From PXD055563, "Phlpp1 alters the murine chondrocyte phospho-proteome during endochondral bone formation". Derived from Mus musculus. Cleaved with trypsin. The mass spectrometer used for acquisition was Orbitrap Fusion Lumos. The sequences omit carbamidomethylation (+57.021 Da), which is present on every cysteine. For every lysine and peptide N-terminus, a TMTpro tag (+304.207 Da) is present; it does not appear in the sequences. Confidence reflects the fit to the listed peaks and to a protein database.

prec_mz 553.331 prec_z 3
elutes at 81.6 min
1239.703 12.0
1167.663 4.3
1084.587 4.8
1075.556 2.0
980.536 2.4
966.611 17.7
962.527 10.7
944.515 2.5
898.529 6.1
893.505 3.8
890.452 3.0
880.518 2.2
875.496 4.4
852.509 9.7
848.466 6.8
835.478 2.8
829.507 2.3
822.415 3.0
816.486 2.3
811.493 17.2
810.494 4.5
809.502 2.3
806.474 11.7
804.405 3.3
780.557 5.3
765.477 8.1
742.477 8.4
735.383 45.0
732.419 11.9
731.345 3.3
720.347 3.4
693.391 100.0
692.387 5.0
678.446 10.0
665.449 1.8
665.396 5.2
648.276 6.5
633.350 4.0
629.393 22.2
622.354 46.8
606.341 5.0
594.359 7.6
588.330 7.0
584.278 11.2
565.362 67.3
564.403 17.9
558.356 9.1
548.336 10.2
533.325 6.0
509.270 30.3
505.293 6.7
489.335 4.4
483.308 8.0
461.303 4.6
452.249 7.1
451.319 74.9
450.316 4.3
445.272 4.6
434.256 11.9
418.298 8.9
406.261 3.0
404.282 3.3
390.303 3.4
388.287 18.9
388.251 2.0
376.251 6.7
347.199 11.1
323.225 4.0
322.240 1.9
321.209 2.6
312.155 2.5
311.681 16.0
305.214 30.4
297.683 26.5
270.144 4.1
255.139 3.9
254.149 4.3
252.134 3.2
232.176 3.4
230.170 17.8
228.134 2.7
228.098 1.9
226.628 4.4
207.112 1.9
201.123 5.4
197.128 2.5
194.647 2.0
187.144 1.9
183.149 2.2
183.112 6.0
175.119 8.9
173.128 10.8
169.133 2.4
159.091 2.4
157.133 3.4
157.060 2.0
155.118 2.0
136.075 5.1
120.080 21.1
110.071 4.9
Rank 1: M[Oxidation]GLALSSLNK
Confidence in the match: high, 99%
PTMs: oxidation on M1
Chemical formula: C60[13C]14H130N14[15N]4O21S
Share of listed intensity explained: 52%
Bonds covered: 9 of 9
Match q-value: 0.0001
Protein match: Small glutamine-rich tetratricopeptide repeat-containing protein alpha (Sgta, Q8BJU0)
Position in protein: 166-175
Identified fragments: b(4) 693.39, y(1) 451.32, y(2) 565.36, b(3) 622.35, cleaved tag 305.21, b(2) 509.27, b(4)-CH4SO 629.39, b(5) 806.47, internal LS-CO 173.13, b(7)-H2O 962.53, y(2)-NH3 548.34, y(3) 678.45, y(5) 852.51, b(3)-CH4SO 558.36, b(5)-CH4SO 742.48, y(4) 765.48, a(3) 594.36, b(1) 452.25, internal LS-H2O 183.11, internal LS 201.12, a(4) 665.40, b(2)-CH4SO 445.27, b(6)-H2O 875.50, b(6) 893.51, y(5)-NH3 835.48, internal LN 228.13, b(7) 980.54, b(6)-CH4SO 829.51